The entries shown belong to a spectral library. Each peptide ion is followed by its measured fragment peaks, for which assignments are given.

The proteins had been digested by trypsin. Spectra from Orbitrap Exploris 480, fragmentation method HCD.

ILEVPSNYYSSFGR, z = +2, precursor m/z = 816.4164
mz[104.053]=14
mz[110.071]=51
mz[120.081]=5 Imm-F
mz[129.102]=28
mz[130.086]=15
mz[136.076]=14 Imm-Y
mz[147.113]=35
mz[171.112]=2
mz[175.117]=4 y1+
mz[183.111]=4
mz[186.123]=2
mz[198.122]=2
mz[199.180]=22 a2+
mz[201.123]=8
mz[209.103]=9
mz[216.134]=12
mz[227.175]=32 b2+
mz[229.116]=3
mz[234.144]=64
mz[243.134]=6
mz[270.072]=7
mz[275.171]=4
mz[322.184]=4
mz[325.110]=3
mz[336.116]=3
mz[342.201]=5
mz[347.228]=28
mz[356.217]=41 b3+
mz[427.289]=4 a4+
mz[435.268]=2
mz[443.208]=4
mz[451.146]=9
mz[455.281]=3 b4+
mz[462.257]=22
mz[463.252]=2
mz[489.264]=2
mz[510.175]=33
mz[536.229]=3
mz[538.170]=93
mz[542.274]=3
mz[553.267]=2 y5+
mz[564.230]=7
mz[577.282]=12
mz[581.213]=9
mz[589.268]=12 y10++
mz[607.302]=3
mz[609.208]=100
mz[616.319]=35
mz[638.798]=2 y11++
mz[651.251]=2
mz[677.306]=4
mz[681.829]=3
mz[694.295]=8
mz[695.290]=2
mz[698.410]=3
mz[699.408]=3
mz[703.327]=3 y12++
mz[716.333]=5 y6+
mz[717.345]=2
mz[722.291]=91
mz[740.347]=11
mz[741.339]=3
mz[743.305]=3
mz[748.344]=3
mz[779.340]=4
mz[797.367]=96
mz[799.383]=3
mz[807.370]=22
mz[835.375]=70
mz[879.385]=3 y7+
mz[885.390]=3
mz[892.402]=21
mz[905.424]=3
mz[906.429]=3
mz[907.421]=2
mz[910.451]=60
mz[1005.514]=3
mz[1023.535]=70
mz[1027.472]=4
mz[1028.463]=2
mz[1055.454]=8
mz[1076.546]=2
mz[1080.474]=5 y9+
mz[1094.573]=74
mz[1160.492]=2 y10-NH3+
mz[1170.488]=15
mz[1177.527]=98 y10+
mz[1179.505]=3
mz[1231.632]=18
mz[1234.667]=3
mz[1276.597]=10 y11+
mz[1285.514]=52
mz[1370.600]=5
mz[1398.602]=21
mz[1405.640]=12 y12+
mz[1467.625]=5
mz[1468.604]=4
mz[1485.643]=9
mz[1486.616]=7
mz[1503.627]=3
Est. probability: 90%

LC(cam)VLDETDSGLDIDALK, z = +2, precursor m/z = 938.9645
mz[129.102]=3 y1-H2O+
mz[130.065]=1
mz[130.086]=3 y1-NH3+
mz[131.118]=22
mz[133.043]=3 Imm-C(cam)
mz[147.113]=9 y1+
mz[157.133]=4
mz[183.113]=3
mz[185.165]=5 internal-VL-CO
mz[213.160]=3 internal-VL
mz[216.113]=1
mz[229.119]=2 internal-LD
mz[230.114]=1
mz[232.111]=8 internal-C(cam)V-CO
mz[237.159]=2
mz[244.108]=3
mz[245.076]=2 internal-DE
mz[246.127]=13 a2+
mz[257.095]=10
mz[260.106]=11 internal-C(cam)V
mz[260.196]=6 y2+
mz[274.122]=100 b2+
mz[282.181]=36
mz[310.175]=3
mz[327.144]=2
mz[328.187]=3 internal-VLD
mz[331.234]=9 y3+
mz[345.150]=3
mz[345.203]=2
mz[358.160]=3 internal-LDE
mz[373.190]=77 b3+
mz[446.261]=16 y4+
mz[457.229]=2 internal-VLDE
mz[458.282]=4 a4+
mz[486.274]=9 b4+
mz[488.215]=8 internal-C(cam)VLD
mz[518.191]=2
mz[526.249]=3
mz[554.243]=3
mz[555.304]=2
mz[559.346]=14 y5+
mz[583.290]=3 b5-H2O+
mz[585.281]=2
mz[589.252]=2
mz[601.299]=9 b5+
mz[617.258]=5
mz[653.322]=2
mz[673.303]=2
mz[674.372]=13 y6+
mz[684.333]=1
mz[700.288]=3
mz[702.343]=3
mz[712.330]=2 b6-H2O+
mz[718.296]=3
mz[730.346]=4 b6+
mz[781.369]=2
mz[785.400]=1
mz[787.481]=3
mz[813.378]=3 b7-H2O+
mz[817.356]=2
mz[831.382]=3
mz[833.313]=2
mz[844.477]=17 y8+
mz[888.394]=2
mz[894.451]=2
mz[928.393]=2
mz[931.509]=25 y9+
mz[946.407]=6
mz[959.493]=1
mz[1033.464]=1
mz[1041.522]=3
mz[1046.536]=30 y10+
mz[1059.481]=1
mz[1061.417]=2
mz[1074.514]=2
mz[1129.564]=2 y11-H2O+
mz[1130.552]=2 y11-NH3+
mz[1132.453]=1
mz[1147.584]=45 y11+
mz[1170.572]=2
mz[1174.519]=2
mz[1187.609]=1
mz[1241.605]=5
mz[1245.550]=2
mz[1258.616]=6 y12-H2O+
mz[1276.627]=28 y12+
mz[1312.660]=2
mz[1318.588]=3 b12+
mz[1355.632]=1
mz[1369.668]=6
mz[1373.649]=6 y13-H2O+
mz[1374.632]=4 y13-NH3+
mz[1391.653]=67 y13+
mz[1393.626]=4
mz[1486.725]=5 y14-H2O+
mz[1504.737]=56 y14+
mz[1532.733]=2
mz[1585.809]=2
mz[1603.807]=28 y15+
mz[1605.746]=2
Est. probability: 99%

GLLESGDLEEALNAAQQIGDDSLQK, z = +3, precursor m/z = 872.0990
mz[101.071]=21 Imm-Q
mz[102.055]=4 Imm-E
mz[120.081]=11
mz[129.102]=7 y1-H2O+
mz[130.086]=5 y1-NH3+
mz[136.076]=9
mz[143.081]=7 internal-AA
mz[143.118]=10 a2+
mz[146.093]=4
mz[147.113]=20 y1+
mz[157.133]=7 internal-AL-CO
mz[158.092]=5 internal-NA-CO
mz[171.112]=15 b2+
mz[185.129]=10 internal-AL
mz[186.087]=7 internal-NA
mz[200.104]=9 internal-AQ
mz[215.139]=5 internal-LE-CO
mz[228.135]=7 internal-LN
mz[239.115]=4
mz[239.174]=6
mz[240.099]=7
mz[243.133]=15 internal-LE
mz[244.093]=6
mz[246.156]=4
mz[257.124]=17 internal-QQ
mz[257.157]=4
mz[258.144]=6 y2-NH3+
mz[275.171]=10 y2+
mz[284.196]=20 b3+
mz[299.172]=7 internal-ALN
mz[300.156]=6
mz[313.190]=5
mz[328.162]=6 internal-AQQ
mz[356.148]=5
mz[357.175]=4
mz[370.211]=5 internal-QQI
mz[385.243]=6 a4+
mz[388.258]=4 y3+
mz[413.240]=20 b4+
mz[428.212]=15 internal-EALN
mz[475.287]=10 y4+
mz[493.252]=5 y9-H2O++
mz[500.270]=5 b5+
mz[502.211]=4
mz[541.299]=9
mz[557.277]=6 y10-H2O++
mz[558.271]=5
mz[590.315]=11 y5+
mz[626.323]=5
mz[672.319]=5 b7+
mz[705.342]=11 y6+
mz[706.851]=6
mz[725.414]=5
mz[762.362]=100 y7+
mz[767.398]=4 b8-H2O+
mz[785.405]=11 b8+
mz[786.391]=4
mz[800.885]=4
mz[815.375]=5
mz[832.897]=8
mz[857.430]=4 y8-H2O+
mz[875.446]=57 y8+
mz[889.430]=9
mz[913.419]=5
mz[914.447]=9 b9+
mz[929.441]=4
mz[945.971]=5
mz[981.492]=7
mz[983.447]=6
mz[985.487]=6 y9-H2O+
mz[986.476]=21 y9-NH3+
mz[1000.461]=9
mz[1003.499]=29 y9+
mz[1038.038]=9
mz[1043.494]=7 b10+
mz[1058.482]=5
mz[1070.554]=6
mz[1096.521]=8 b11-H2O+
mz[1097.507]=6
mz[1103.574]=5
mz[1113.544]=5 y10-H2O+
mz[1114.531]=37 b11+
mz[1124.607]=4
mz[1125.605]=6
mz[1129.510]=5
mz[1131.565]=19 y10+
mz[1133.585]=5
mz[1185.585]=4 y11-NH3+
mz[1202.598]=17 y11+
mz[1203.620]=8
mz[1216.633]=6
mz[1227.595]=12
mz[1242.551]=5
mz[1273.639]=10 y12+
mz[1341.629]=4
mz[1371.678]=5
mz[1387.685]=10 y13+
mz[1412.688]=8 b14+
mz[1466.710]=5 b15-NH3+
mz[1483.755]=5
Est. probability: 99%